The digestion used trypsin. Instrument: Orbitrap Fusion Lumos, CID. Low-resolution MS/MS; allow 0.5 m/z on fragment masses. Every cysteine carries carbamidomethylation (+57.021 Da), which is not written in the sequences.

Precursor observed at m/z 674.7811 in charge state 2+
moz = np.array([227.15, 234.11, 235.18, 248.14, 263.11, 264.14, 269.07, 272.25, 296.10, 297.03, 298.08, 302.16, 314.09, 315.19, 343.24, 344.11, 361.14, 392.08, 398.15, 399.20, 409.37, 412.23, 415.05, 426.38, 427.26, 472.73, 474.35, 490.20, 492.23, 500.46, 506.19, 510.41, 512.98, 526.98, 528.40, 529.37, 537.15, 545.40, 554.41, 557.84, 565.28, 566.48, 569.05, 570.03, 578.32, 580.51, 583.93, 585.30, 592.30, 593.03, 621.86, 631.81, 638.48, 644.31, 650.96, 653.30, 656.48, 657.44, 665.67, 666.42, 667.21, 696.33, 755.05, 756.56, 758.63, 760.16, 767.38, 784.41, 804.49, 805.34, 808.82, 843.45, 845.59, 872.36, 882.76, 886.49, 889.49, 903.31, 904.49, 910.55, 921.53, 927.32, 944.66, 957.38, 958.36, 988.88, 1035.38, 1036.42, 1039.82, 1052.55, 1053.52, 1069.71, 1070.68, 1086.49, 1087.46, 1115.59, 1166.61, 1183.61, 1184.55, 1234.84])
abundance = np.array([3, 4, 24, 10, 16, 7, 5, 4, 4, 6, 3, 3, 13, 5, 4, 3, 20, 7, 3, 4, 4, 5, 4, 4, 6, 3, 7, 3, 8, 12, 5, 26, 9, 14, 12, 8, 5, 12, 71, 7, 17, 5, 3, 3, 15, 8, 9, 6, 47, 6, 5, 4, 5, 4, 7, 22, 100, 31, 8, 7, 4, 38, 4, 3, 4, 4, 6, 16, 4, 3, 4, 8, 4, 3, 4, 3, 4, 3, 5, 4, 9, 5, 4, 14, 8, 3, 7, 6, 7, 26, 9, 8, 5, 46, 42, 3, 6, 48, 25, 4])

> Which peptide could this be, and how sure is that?
1. YVENFMHMMF | 99%

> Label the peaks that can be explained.
y4 565.28
y5 696.33
y6 843.45
y7 957.38
y8 1086.49
b2 263.11
b4 506.19
b5 653.30
b6 784.41
b7 921.53
b8 1052.55
b8++ 526.98
b9 1183.61
b9++ 592.30
b6-NH3 767.38
b7-NH3 904.49
b8-NH3 1035.38
b9-NH3 1166.61
a2 235.18
p-H2O++ 665.67
y4 isotope 566.48
y7 isotope 958.36
b8-NH3 isotope 1036.42
b8 isotope 1053.52
b9 isotope 1184.55

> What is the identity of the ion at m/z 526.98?
The peak at m/z 526.98 comes from b8++, that is, the first 8 residues (YVENFMHM), charge 2+.

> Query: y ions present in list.
y4, y5, y6, y7 and y8.

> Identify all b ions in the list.
b2, b4, b5, b6, b7, b8 and b9.

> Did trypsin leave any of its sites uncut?
No site was missed.